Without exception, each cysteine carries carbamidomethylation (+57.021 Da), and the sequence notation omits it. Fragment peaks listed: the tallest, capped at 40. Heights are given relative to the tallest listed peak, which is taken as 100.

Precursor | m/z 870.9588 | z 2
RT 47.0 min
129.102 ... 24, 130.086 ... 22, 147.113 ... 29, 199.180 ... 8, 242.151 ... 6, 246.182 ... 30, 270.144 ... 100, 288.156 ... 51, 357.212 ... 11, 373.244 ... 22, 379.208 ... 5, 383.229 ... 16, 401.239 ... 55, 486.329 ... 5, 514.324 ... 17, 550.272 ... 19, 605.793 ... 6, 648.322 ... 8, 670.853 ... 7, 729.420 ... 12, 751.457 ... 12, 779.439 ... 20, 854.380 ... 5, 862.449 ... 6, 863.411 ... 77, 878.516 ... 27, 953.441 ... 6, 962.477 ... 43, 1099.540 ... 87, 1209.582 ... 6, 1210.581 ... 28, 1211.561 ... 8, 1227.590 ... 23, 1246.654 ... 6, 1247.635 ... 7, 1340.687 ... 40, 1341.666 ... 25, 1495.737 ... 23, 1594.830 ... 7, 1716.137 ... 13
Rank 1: SSLILQHVSQGSEEVK
Match probability: 0.99
Not ruled out: none
Molecular formula: C74H125N21O27
Calculated mass: 1739.9054 Da
Error: -1.3 ppm
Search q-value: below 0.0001
Observed mass: 1739.903 Da
Residues whose order the peaks leave open: S1-L3, S9-Q10, G11-E14
Fragment matches:
129.102 ... 24 = y1-H2O+, 130.086 ... 22 = y1-NH3+, 147.113 ... 29 = y1+, 199.180 ... 8 = ?, 242.151 ... 6 = int LQ, 246.182 ... 30 = y2+, 270.144 ... 100 = b3-H2O+, 288.156 ... 51 = b3+, 357.212 ... 11 = y3-H2O+, 373.244 ... 22 = a4+, 379.208 ... 5 = int LQH, 383.229 ... 16 = b4-H2O+, 401.239 ... 55 = b4+, 486.329 ... 5 = a5+, 514.324 ... 17 = b5+, 550.272 ... 19 = y10++, 605.793 ... 6 = y11-NH3++, 648.322 ... 8 = y6+, 670.853 ... 7 = y12++, 729.420 ... 12 = ?, 751.457 ... 12 = ?, 779.439 ... 20 = b7+, 854.380 ... 5 = ?, 862.449 ... 6 = precursor-NH3++, 863.411 ... 77 = y8+, 878.516 ... 27 = b8+, 953.441 ... 6 = ?, 962.477 ... 43 = y9+, 1099.540 ... 87 = y10+, 1209.582 ... 6 = y11-H2O+, 1210.581 ... 28 = y11-NH3+, 1211.561 ... 8 = ?, 1227.590 ... 23 = y11+, 1246.654 ... 6 = ?, 1247.635 ... 7 = ?, 1340.687 ... 40 = y12+, 1341.666 ... 25 = ?, 1495.737 ... 23 = b14+, 1594.830 ... 7 = b15+, 1716.137 ... 13 = ?

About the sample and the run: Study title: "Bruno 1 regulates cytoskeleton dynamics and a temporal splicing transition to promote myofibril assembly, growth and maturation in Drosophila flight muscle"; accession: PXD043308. The sample was prepared from Drosophila melanogaster. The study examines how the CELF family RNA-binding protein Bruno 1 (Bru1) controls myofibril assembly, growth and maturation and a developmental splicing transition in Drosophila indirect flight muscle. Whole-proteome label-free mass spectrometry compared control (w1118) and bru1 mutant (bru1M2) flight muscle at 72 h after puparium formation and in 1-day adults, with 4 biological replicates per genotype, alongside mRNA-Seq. The peptides result from digestion with trypsin. These are HCD spectra acquired on Q Exactive HF.